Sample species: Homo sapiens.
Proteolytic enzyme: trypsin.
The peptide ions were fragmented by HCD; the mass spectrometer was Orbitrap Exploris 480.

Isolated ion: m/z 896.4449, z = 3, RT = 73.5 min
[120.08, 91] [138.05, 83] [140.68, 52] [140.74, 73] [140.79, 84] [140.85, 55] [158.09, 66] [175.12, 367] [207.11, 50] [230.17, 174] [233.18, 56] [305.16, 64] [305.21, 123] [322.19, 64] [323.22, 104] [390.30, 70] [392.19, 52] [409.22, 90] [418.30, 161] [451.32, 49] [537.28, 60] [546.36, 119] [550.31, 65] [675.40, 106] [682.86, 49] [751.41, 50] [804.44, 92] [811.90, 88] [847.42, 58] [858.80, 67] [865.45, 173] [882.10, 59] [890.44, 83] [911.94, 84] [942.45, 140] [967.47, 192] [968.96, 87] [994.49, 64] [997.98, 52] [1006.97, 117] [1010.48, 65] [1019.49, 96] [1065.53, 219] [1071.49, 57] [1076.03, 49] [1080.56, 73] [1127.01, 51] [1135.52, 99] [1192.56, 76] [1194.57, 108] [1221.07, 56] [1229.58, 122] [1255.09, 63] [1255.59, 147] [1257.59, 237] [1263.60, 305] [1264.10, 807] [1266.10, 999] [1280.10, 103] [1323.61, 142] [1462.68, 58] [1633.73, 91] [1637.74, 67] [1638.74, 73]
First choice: (tmtpro)-LQEEM(diox)LQREEAENTLQSFR [90%]
Modified residues: a TMTpro tag on the N-terminus and dioxidation on M5
Chemical formula: C106[13C]7H184N30[15N]2O41S
Monoisotopic mass: 2686.3193 Da
Observed mass: 2686.313 Da
Residues whose order the peaks leave open: Q7-R8
Labelled peaks: y1 175.12, y2 322.19, y3 409.22, y4 537.28, y6 751.41, y7 865.45, y8 994.49, y9 1065.53, y10 1194.57, y11 1323.61, y15 2+ 942.45, y16 2+ 1006.97, y17 2+ 1071.49, y18 2+ 1135.52, b1 418.30, b2 546.36, b3 675.40, b4 804.44, b5 967.47, b6 1080.56, b8 2+ 682.86, b10 2+ 811.90, b11 2+ 847.42, b12 2+ 911.94, b13 2+ 968.96, b14 2+ 1019.49, b15 2+ 1076.03, y1-NH3 158.09, y2-NH3 305.16, y3-NH3 392.19, y12-NH3 1462.68, y18-NH3 2+ 1127.01, b14-H2O 2+ 1010.48, a1 390.30, parent-H2O 3+ 890.44, immonium F 120.08, tag ion 305.21